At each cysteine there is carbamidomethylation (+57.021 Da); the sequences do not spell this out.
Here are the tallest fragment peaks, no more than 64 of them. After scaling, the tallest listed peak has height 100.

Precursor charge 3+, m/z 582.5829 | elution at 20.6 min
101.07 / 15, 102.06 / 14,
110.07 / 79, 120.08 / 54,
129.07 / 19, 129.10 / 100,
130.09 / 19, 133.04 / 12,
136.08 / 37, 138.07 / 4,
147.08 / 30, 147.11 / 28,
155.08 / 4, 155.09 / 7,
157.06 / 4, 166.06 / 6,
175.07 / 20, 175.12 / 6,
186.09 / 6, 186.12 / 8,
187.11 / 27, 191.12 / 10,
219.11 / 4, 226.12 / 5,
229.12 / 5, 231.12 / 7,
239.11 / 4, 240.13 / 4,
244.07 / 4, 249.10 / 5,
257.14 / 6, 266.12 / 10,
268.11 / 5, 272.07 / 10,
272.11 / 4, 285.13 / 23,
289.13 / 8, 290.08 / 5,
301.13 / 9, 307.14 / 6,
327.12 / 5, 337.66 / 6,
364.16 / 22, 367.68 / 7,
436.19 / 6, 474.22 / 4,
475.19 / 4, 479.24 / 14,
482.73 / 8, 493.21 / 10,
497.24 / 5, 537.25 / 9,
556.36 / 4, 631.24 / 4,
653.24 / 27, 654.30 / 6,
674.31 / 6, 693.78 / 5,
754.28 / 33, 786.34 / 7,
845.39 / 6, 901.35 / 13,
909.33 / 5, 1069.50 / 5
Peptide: SSGKHYGQFTCEGCK
Match confidence: almost certain
Other contenders: none found
Mods: only the fixed ones | Mass error: -1.6 ppm | Cleavages seen: 10 of 14
Assigned peaks: 101.07 -> imm. Q, 102.06 -> imm. E, 110.07 -> imm. H, 120.08 -> imm. F, 129.10 -> y1-H2O, 130.09 -> y1-NH3, 133.04 -> imm. C(cam), 136.08 -> imm. Y, 147.08 -> a2, 147.11 -> y1, 157.06 -> b2-H2O, 175.07 -> b2, 186.09 -> internal GQ, 186.12 -> internal GK, 272.07 -> internal CE-H2O, 289.13 -> y2-H2O, 290.08 -> internal CE, 301.13 -> internal HY, 307.14 -> y2, 327.12 -> y5 2+, 364.16 -> y3, 475.19 -> y4-H2O, 479.24 -> b5-H2O, 493.21 -> y4, 497.24 -> b5, 653.24 -> y5, 693.78 -> y11 2+, 754.28 -> y6, 786.34 -> y13 2+, 845.39 -> b8, 901.35 -> y7

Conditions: Organism(s): Homo sapiens. The sample: method: strong cation exchange fractionation; extract: strong cation exchange peptide fraction; fraction: SCX fraction X. The proteins were cleaved with trypsin. Tandem mass spectra were obtained by HCD.